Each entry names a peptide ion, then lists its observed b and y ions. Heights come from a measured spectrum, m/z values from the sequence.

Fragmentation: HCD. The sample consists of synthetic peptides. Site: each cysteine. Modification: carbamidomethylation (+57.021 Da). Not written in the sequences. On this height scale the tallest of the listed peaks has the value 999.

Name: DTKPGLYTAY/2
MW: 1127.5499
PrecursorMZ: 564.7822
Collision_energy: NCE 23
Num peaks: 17
182.081 999 y1
217.082 140 b2
253.118 509 y2
345.177 160 b3
354.166 130 y3
388.203 40 b7(2+)
438.727 230 b8(2+)
456.745 30 y8(2+)
474.245 140 b9(2+)
499.251 20 b5
517.229 110 y4
612.335 180 b6
775.398 280 b7
784.388 519 y7
876.446 539 b8
912.483 250 y8
947.483 849 b9

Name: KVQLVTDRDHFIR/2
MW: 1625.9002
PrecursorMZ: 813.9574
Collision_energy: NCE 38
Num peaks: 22
175.119 500 y1
228.171 40 b2
288.203 70 y2
356.229 90 b3
422.233 150 y6(2+)
435.271 60 y3
469.313 60 b4
568.382 40 b5
572.330 999 y4
579.804 30 y9(2+)
596.825 50 b10(2+)
636.346 60 y10(2+)
670.359 100 b11(2+)
687.357 100 y5
700.376 60 y11(2+)
784.456 110 b7
843.458 100 y6
1055.584 470 b9
1158.601 20 y9
1192.643 30 b10
1339.712 60 b11
1452.796 50 b12

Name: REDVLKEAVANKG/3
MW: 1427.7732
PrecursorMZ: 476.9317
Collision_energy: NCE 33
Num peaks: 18
195.111 76 y4(2+)
204.134 182 y2
286.151 45 b2
318.177 106 y3
389.214 166 y4
401.178 409 b3
408.732 106 y8(2+)
435.738 318 b7(2+)
471.256 484 b8(2+)
488.283 166 y5
500.246 439 b4
520.790 106 b9(2+)
559.320 212 y6
613.330 999 b5
688.362 242 y7
741.425 227 b6
816.457 61 y8
870.468 45 b7

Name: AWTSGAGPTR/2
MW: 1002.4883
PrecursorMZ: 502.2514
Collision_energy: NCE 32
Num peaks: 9
175.119 50 y1
258.124 360 b2
359.171 40 b3
373.219 40 y3
430.241 140 y4
501.278 90 y5
558.299 250 y6
645.331 440 y7
746.379 999 y8

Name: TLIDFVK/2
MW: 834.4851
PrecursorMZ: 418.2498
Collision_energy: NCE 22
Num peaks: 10
147.113 20 y1
215.139 340 b2
246.181 30 y2
311.184 20 y5(2+)
328.223 10 b3
367.726 40 y6(2+)
393.250 50 y3
508.277 140 y4
621.361 999 y5
734.445 60 y6

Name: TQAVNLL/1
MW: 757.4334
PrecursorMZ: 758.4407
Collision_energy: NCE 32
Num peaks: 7
230.114 599 b2
245.186 50 y2
301.151 999 b3
359.229 30 y3
400.219 180 b4
514.262 80 b5
627.346 160 b6

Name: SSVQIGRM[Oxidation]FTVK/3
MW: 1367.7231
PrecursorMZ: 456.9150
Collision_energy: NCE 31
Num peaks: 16
147.113 609 y1
175.071 450 b2
246.181 180 y2
274.140 30 b3
347.229 60 y3
399.221 30 y6(2+)
402.198 40 b4
427.731 250 y7(2+)
484.273 450 y8(2+)
494.297 40 y4
548.303 999 y9(2+)
562.282 40 b10(2+)
597.837 839 y10(2+)
641.353 470 y11(2+)
854.455 110 y7
967.539 90 y8

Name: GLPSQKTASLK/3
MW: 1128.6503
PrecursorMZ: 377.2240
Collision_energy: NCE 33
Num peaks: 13
147.113 999 y1
171.113 599 b2
260.197 242 y2
347.229 337 y3
355.198 95 b4
418.266 379 y4
431.753 400 y8(2+)
480.280 442 y9(2+)
519.314 704 y5
611.351 32 b6
647.409 610 y6
775.467 200 y7
862.499 715 y8

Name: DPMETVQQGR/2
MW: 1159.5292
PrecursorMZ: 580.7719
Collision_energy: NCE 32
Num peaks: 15
175.119 90 y1
213.087 380 b2
232.140 120 y2
344.127 240 b3
360.199 160 y3
473.170 190 b4
474.732 20 y8(2+)
488.258 400 y4
523.258 180 y9(2+)
574.218 80 b5
587.326 420 y5
673.286 20 b6
688.374 999 y6
817.416 959 y7
948.457 509 y8

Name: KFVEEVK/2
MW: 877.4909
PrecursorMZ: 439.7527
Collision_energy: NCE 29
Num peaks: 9
147.113 608 y1
246.181 437 y2
276.171 78 b2
375.224 203 y3
504.266 328 y4
603.335 687 y5
633.324 250 b5
732.393 156 b6
750.403 999 y6

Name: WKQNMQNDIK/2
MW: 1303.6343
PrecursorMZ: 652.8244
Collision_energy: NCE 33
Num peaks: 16
147.113 529 y1
260.197 739 y2
315.182 300 b2
375.224 70 y3
443.240 280 b3
489.267 170 y4
523.230 60 b8(2+)
557.283 60 b4
559.785 490 y9(2+)
617.325 170 y5
748.366 200 y6
862.409 480 y7
990.467 999 y8
1045.452 330 b8
1118.562 160 y9
1158.536 100 b9

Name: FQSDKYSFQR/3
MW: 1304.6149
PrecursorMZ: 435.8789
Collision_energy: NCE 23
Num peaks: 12
175.119 10 y1
276.134 170 b2
303.178 20 y2
350.674 20 y5(2+)
414.722 50 y6(2+)
428.695 10 b7(2+)
450.246 50 y3
472.235 40 y7(2+)
515.751 999 y8(2+)
537.278 110 y4
579.781 230 y9(2+)
700.341 70 y5

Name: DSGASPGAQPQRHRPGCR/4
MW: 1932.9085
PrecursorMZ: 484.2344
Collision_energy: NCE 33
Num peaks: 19
175.119 20 y1
203.066 70 b2
260.088 60 b3
323.166 10 y5(2+)
331.125 40 b4
391.696 30 y6(2+)
418.157 10 b5
454.902 20 y11(3+)
473.909 110 y12(3+)
489.224 50 y4
506.260 999 y13(3+)
535.271 609 y14(3+)
558.950 160 y15(3+)
577.957 599 y16(3+)
582.302 30 y9(2+)
606.968 20 y17(3+)
681.850 20 y11(2+)
710.360 50 y12(2+)
758.887 70 y13(2+)

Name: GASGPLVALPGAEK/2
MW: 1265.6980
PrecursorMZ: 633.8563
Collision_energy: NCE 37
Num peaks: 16
129.066 70 b2
147.113 30 y1
216.098 20 b3
273.119 20 b4
276.155 50 y2
347.193 40 y3
404.214 50 y4
483.256 90 b6
497.800 40 y10(2+)
501.267 999 y5
614.351 170 y6
685.388 340 y7
784.456 250 y8
897.540 80 y9
994.593 60 y10
1051.615 20 y11